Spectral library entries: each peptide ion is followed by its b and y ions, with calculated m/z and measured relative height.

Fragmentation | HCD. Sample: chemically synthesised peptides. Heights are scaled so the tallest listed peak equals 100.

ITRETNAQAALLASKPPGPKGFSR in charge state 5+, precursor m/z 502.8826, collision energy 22
(186.124,1) <b3^2>;
(215.139,3) <b2>;
(301.169,2) <b5^2>;
(314.843,1) <y9^3>;
(346.198,1) <y6^2>;
(358.190,10) <b6^2>;
(371.240,1) <b3>;
(386.552,1) <y11^3>;
(393.709,15) <b7^2>;
(410.231,3) <y12^3>;
(423.235,1) <y8^2>;
(447.926,6) <y13^3>;
(457.738,12) <b8^2>;
(466.241,1) <y4>;
(471.761,7) <y9^2>;
(485.621,9) <y14^3>;
(493.257,4) <b9^2>;
(500.283,9) <b4>;
(509.300,29) <y15^3>;
(528.775,3) <b10^2>;
(532.979,100) <y16^3>;
(535.809,2) <y10^2>;
(575.665,36) <y17^3>;
(579.325,9) <y11^2>;
(585.317,2) <b11^2>;
(594.336,2) <y5>;
(599.344,15) <y18^3>;
(601.330,4) <b5>;
(614.844,13) <y12^2>;
(637.358,3) <y19^3>;
(641.859,1) <b12^2>;
(671.385,7) <y13^2>;
(715.373,9) <b6>;
(727.928,2) <y14^2>;
(763.446,1) <y15^2>;
(786.410,6) <b7>;
(798.965,1) <y16^2>;
(914.469,1) <b8>;
(942.516,1) <y9>;
(1056.543,1) <b10>

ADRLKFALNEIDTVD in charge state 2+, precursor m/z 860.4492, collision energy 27
(233.113,11) <y2>;
(334.161,4) <y3>;
(343.172,6) <b3>;
(449.188,4) <y4>;
(456.257,9) <b4>;
(515.296,4) <b9^2>;
(562.272,3) <y5>;
(579.817,27) <b10^2>;
(584.352,18) <b5>;
(636.359,37) <b11^2>;
(693.872,100) <b12^2>;
(731.420,14) <b6>;
(744.396,62) <b13^2>;
(767.417,9) <y13^2>;
(793.930,55) <b14^2>;
(802.457,19) <b7>;
(915.541,29) <b8>;
(1029.584,13) <b9>;
(1158.627,17) <b10>;
(1271.711,12) <b11>;
(1386.738,15) <b12>;
(1487.785,4) <b13>

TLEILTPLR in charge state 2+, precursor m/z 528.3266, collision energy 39
(175.119,32) <y1>;
(215.139,100) <b2>;
(288.203,2) <y2>;
(344.182,38) <b3>;
(385.256,36) <y3>;
(457.266,6) <b4>;
(486.303,47) <y4>;
(599.388,77) <y5>;
(712.472,62) <y6>;
(841.514,99) <y7>;
(954.598,3) <y8>

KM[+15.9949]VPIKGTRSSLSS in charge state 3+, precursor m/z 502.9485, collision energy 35
(106.050,100) <y1>;
(193.082,68) <y2>;
(276.138,10) <b2>;
(375.206,30) <b3>;
(461.751,14) <y9^2>;
(514.308,10) <b9^2>;
(518.293,3) <y10^2>;
(557.824,5) <b10^2>;
(566.820,18) <y11^2>;
(585.343,20) <b5>;
(601.340,69) <b11^2>;
(616.354,15) <y12^2>;
(657.882,42) <b12^2>;
(689.872,12) <y13^2>;
(701.398,17) <b13^2>;
(737.379,6) <y7>;
(794.400,53) <y8>;
(922.495,15) <y9>;
(1027.608,6) <b9>

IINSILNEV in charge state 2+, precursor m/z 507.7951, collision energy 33
(118.086,100) <y1>;
(227.175,76) <b2>;
(341.218,32) <b3>;
(428.250,77) <b4>;
(541.334,33) <b5>

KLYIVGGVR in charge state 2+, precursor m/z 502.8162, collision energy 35
(175.119,14) <y1>;
(242.186,11) <b2>;
(274.187,1) <y2>;
(331.209,3) <y3>;
(388.230,26) <y4>;
(405.250,6) <b3>;
(487.299,42) <y5>;
(518.334,4) <b4>;
(600.383,39) <y6>;
(617.402,1) <b5>;
(731.445,1) <b7>;
(763.446,100) <y7>;
(876.530,44) <y8>

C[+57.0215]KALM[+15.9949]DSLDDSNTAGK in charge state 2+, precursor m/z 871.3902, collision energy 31
(147.113,30) <y1>;
(204.134,36) <y2>;
(275.171,28) <y3>;
(289.133,53) <b2>;
(360.170,100) <b3>;
(376.219,39) <y4>;
(473.254,34) <b4>;
(692.321,48) <y7>;
(807.348,44) <y8>;
(1007.464,39) <y10>;
(1122.491,36) <y11>;
(1453.647,35) <y14>

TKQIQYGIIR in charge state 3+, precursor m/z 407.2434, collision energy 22
(144.605,1) <y2^2>;
(175.119,6) <y1>;
(201.147,2) <y3^2>;
(229.658,2) <y4^2>;
(230.150,7) <b2>;
(236.150,1) <b4^2>;
(288.203,29) <y2>;
(300.179,20) <b5^2>;
(311.190,13) <y5^2>;
(358.208,13) <b3>;
(375.219,4) <y6^2>;
(381.711,4) <b6^2>;
(401.287,20) <y3>;
(410.222,2) <b7^2>;
(431.761,1) <y7^2>;
(458.309,98) <y4>;
(466.764,1) <b8^2>;
(471.293,17) <b4>;
(495.790,1) <y8^2>;
(559.838,12) <y9^2>;
(599.351,20) <b5>;
(621.372,100) <y5>;
(749.430,3) <y6>;
(762.414,1) <b6>;
(819.436,3) <b7>;
(862.515,1) <y7>;
(932.520,1) <b8>

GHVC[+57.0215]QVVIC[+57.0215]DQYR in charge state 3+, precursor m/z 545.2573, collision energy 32
(175.119,13) <y1>;
(195.088,7) <b2>;
(291.626,8) <b5^2>;
(294.156,10) <b3>;
(338.182,7) <y2>;
(341.160,14) <b6^2>;
(371.153,8) <y5^2>;
(390.695,2) <b7^2>;
(427.695,5) <y6^2>;
(454.187,10) <b4>;
(466.241,23) <y3>;
(581.268,31) <y4>;
(582.245,56) <b5>;
(681.314,73) <b6>;
(741.298,90) <y5>;
(780.382,29) <b7>;
(854.383,100) <y6>;
(893.466,5) <b8>;
(953.451,31) <y7>

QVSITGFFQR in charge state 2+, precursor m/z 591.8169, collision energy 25
(175.119,6) <y1>;
(228.134,37) <b2>;
(303.178,6) <y2>;
(315.166,8) <b3>;
(378.195,5) <y6^2>;
(428.250,2) <b4>;
(434.737,4) <y7^2>;
(450.246,17) <y3>;
(478.253,2) <y8^2>;
(527.788,1) <y9^2>;
(529.298,2) <b5>;
(586.320,1) <b6>;
(597.314,11) <y4>;
(654.336,66) <y5>;
(755.383,100) <y6>;
(868.468,15) <y7>;
(880.456,2) <b8>;
(955.500,97) <y8>;
(1008.515,5) <b9>;
(1054.568,4) <y9>

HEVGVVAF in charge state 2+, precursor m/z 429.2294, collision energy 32
(166.086,100) <y1>;
(237.123,28) <y2>;
(267.109,31) <b2>;
(311.171,1) <b6^2>;
(366.177,13) <b3>;
(423.199,23) <b4>;
(522.267,77) <b5>;
(621.336,40) <b6>;
(692.373,8) <b7>